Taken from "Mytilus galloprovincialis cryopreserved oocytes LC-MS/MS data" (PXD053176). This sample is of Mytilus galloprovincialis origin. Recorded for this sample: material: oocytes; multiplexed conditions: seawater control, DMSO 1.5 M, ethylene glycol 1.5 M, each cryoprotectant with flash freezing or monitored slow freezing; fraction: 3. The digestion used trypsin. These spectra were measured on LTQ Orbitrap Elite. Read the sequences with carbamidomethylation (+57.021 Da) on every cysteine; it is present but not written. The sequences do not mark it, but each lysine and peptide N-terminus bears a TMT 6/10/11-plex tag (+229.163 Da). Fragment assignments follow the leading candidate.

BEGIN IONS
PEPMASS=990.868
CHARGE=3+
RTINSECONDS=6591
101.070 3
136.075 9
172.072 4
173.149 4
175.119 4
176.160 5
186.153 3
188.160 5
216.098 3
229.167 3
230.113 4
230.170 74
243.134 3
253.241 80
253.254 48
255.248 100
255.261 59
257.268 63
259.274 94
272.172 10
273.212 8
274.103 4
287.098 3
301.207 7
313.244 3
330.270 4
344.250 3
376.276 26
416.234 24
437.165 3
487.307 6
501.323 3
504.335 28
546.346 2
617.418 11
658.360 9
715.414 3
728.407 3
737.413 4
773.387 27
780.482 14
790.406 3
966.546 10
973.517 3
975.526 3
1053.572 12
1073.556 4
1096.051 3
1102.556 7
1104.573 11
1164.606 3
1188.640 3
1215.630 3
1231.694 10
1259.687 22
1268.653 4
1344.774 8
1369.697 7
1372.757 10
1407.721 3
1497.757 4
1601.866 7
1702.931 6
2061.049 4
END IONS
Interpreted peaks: none made
Assignment: none found
Observed mass: 2969.582 Da